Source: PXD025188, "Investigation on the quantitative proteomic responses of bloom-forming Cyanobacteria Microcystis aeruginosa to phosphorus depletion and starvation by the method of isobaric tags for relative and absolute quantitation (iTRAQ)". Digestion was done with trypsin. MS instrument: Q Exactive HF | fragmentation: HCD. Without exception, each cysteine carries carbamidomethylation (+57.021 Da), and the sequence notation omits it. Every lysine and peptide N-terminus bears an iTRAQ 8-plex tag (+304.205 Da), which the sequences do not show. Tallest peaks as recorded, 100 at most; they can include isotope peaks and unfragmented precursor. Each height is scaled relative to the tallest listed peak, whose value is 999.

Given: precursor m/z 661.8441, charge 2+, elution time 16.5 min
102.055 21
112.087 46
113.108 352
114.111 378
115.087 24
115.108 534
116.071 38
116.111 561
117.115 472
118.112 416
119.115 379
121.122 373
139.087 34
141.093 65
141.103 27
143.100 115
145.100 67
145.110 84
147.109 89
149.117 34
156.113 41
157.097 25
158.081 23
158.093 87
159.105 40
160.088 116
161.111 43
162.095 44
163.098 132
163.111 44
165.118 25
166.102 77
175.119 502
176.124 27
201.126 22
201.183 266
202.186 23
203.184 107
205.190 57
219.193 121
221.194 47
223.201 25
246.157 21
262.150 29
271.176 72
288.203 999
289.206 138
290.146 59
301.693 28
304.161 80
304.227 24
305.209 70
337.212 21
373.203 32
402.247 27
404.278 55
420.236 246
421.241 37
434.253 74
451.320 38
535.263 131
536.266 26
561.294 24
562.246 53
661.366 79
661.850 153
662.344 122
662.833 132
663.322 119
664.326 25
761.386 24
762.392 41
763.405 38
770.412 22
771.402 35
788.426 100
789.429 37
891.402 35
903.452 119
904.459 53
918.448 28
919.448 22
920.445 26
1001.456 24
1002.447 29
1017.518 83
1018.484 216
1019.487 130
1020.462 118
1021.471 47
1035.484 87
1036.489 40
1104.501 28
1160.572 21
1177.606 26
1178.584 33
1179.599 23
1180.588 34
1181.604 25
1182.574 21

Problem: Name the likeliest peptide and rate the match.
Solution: N(deam)DQVGTDIR (prob. 99%)

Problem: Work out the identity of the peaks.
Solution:
175.119: y1
288.203: y2
561.294: y5
788.426: y7
903.452: y8
420.236: b1
535.263: b2
762.392: b4
1035.484: b7
158.093: y1-NH3
271.176: y2-NH3
770.412: y7-H2O
771.402: y7-NH3
157.097: internal VG
112.087: imm. R-NH3
305.209: whole tag
113.108: reporter
114.111: reporter
115.108: reporter
116.111: reporter
117.115: reporter
118.112: reporter
119.115: reporter
121.122: reporter
176.124: y1+i
289.206: y2+i
421.241: b1+i
536.266: b2+i
789.429: y7+i
904.459: y8+i
1036.489: b7+i

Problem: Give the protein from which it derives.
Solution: Argininosuccinate lyase (argH, B0JXI2), residues 112 to 120.

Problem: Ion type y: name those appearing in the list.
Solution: y1, y2, y5, y7 and y8.

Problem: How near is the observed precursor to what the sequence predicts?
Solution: m/z (calc) = 661.8463; error = -3.3 ppm.

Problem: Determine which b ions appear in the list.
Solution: b1, b2, b4 and b7.